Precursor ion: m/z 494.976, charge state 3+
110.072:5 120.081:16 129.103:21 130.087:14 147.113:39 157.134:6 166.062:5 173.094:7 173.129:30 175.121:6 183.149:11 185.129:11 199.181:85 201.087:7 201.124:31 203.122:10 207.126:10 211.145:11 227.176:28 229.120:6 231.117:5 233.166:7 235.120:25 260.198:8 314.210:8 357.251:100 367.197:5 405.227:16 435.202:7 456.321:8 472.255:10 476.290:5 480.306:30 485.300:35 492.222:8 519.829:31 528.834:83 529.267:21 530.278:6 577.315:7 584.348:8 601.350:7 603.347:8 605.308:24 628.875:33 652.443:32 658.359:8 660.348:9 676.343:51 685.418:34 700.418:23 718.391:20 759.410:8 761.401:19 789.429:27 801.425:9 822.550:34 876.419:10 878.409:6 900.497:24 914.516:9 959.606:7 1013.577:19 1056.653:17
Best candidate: ILAEPHGLPVVPLK (prob. 0.99)
Elemental formula: C71H119N17O17
Theoretical neutral mass: 1481.8970 Da
Intensity explained: 59%
Backbone bonds with an ion: 11 of 13
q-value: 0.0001
Protein match: Histidine phosphatase superfamily (Branch 1) (SAMN02745219_00365, A0A1M6BA89)
Position in protein: 66-79
Precursor neutral mass: 1481.906 Da
Order not fixed by the main ion series: A3-E4, P9-V10
Matched peaks: 357.251 (y3), 199.181 (a2), 528.834 (y10^2+), 147.113 (y1), 822.550 (y8), 685.418 (y13^2+), 628.875 (y12^2+), 652.443 (y6), 480.306 (y9^2+), 227.176 (b2), 235.120 (int(PH)), 129.103 (y1-H2O), 718.391 (b7), 1056.653 (y10), 405.227 (int(PHGL)), 130.087 (y1-NH3), 183.149 (int(LP-CO)), 185.129 (int(LA)), 211.145 (int(LP)), 207.126 (int(PH-CO)), 584.348 (y11-H2O^2+), 456.321 (y4), 260.198 (y2), 435.202 (int(AEPH)), 959.606 (y9), 201.087 (int(AE)), 601.350 (int(PHGLPV)), 173.094 (int(AE-CO)), 157.134 (int(LA-CO)), 110.072 (immonium H)

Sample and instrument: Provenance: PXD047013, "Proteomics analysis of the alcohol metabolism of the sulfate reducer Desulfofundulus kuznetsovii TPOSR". The sample was prepared from Desulfofundulus sp. TPOSR. Conditions of this sample: strain: TPOSR (DSM 110707); genome: GCF_011393055.1; material: cells; treatment: lactate (20 mM) as electron donor; time: mid-exponential phase. Digestion of the proteins employed trypsin. The instrument was Orbitrap Exploris 480, and the fragmentation method was HCD.